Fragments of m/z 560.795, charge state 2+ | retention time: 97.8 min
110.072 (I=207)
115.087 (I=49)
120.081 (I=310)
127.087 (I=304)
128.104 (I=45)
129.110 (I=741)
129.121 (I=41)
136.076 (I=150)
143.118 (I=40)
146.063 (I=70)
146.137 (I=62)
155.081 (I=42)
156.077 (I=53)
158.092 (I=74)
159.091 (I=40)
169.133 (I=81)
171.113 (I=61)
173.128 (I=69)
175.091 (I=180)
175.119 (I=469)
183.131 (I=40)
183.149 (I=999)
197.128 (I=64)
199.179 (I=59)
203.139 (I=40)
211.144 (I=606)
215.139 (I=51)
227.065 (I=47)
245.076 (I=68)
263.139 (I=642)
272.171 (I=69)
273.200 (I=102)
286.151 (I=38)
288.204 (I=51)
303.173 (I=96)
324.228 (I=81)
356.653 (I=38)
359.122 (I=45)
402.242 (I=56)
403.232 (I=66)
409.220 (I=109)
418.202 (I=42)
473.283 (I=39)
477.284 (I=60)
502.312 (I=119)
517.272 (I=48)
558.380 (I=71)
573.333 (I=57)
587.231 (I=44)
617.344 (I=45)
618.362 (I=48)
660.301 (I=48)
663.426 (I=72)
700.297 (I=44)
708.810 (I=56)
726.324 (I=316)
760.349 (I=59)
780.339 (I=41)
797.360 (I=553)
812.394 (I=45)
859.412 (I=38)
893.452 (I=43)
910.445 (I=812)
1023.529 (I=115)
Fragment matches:
175.119  y1 +R
409.220  y3 +FS
726.324  y6 +GME
797.360  y7 +A
910.445  y8 +I
1023.529  y9 +I
211.144  b2 +PI
324.228  b3 +I
158.092  y1-NH3
780.339  y7-NH3
183.149  a2
120.081  imm F
Candidate sequences:
1. PIIAGMEFSR, firm, 99%
Modified residues: none | Intensity explained: 48% | Bonds covered: 6 of 9 | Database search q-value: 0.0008 | Taxon: Homo sapiens | Measured neutral mass: 1119.575 Da | Order taken from the database: G5-E7, F8-S9

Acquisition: The origin of the sample is Homo sapiens. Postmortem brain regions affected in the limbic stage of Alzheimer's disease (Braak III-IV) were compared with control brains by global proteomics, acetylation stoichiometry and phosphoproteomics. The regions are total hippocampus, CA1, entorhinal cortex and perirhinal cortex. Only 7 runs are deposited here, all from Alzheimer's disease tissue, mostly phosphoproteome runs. Cryostat sections lysed in SDS/DTT, alkylated, ethanol precipitated; lysines chemically acetylated with NAS-d3 for global/acetylome, or Fe(III)-IMAC phosphopeptide enrichment; tryptic digestion; nanoLC C18 on Q Exactive HF-X, top20 or top15 DDA. Experimental condition: material: brain tissue, entorhinal cortex; clinical group: Alzheimer's disease (Braak stage III-IV); extract: NAS-d3 chemical acetylation, unenriched peptides (global proteome and acetylome). The protease used was trypsin. Fragmentation = HCD.